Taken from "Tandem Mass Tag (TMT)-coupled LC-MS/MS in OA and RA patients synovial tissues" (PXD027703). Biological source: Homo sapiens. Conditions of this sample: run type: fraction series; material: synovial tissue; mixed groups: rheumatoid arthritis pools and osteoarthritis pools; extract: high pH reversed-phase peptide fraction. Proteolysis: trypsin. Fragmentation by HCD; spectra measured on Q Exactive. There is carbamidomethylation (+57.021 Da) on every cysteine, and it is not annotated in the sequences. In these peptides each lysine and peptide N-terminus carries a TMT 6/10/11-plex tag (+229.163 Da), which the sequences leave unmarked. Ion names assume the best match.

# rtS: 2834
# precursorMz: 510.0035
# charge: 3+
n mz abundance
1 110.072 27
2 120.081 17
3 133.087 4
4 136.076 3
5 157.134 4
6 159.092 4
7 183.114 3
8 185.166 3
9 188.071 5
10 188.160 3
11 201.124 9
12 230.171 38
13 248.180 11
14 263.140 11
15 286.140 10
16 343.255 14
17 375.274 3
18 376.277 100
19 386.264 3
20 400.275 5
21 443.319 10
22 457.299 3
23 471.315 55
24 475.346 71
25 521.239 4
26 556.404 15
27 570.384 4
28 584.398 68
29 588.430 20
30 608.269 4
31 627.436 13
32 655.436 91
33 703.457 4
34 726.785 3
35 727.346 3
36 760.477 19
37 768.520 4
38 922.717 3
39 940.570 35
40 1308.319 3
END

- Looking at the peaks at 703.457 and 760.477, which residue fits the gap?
  The spacing comes out at 57.020. That corresponds to glycine (G), residue mass 57.021.

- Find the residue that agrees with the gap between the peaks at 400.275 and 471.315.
  The difference is 71.040, which corresponds to alanine (A), residue mass 71.037.

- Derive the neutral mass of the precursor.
  (m/z − 1.00728) × 3 = 1526.989 Da.

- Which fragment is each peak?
  cleaved tag: 230.171
internal-IGD: 286.140
b1+: 343.255
y1+: 376.277
b2+: 400.275
a3+: 443.319
b3+: 471.315
y2+: 475.346
a4+: 556.404
b4+: 584.398
y3+: 588.430
b5+: 655.436
y4+: 703.457
y5+: 760.477
b6+: 768.520
b8+: 940.570

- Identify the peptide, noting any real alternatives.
  IGAIAIGDLVK
Confidence: 99%

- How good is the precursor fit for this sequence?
  Calc. m/z 510.0007, error +5.6 ppm.

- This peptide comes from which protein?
  T-complex protein 1 subunit beta (CCT2, P78371), residues 30 to 40.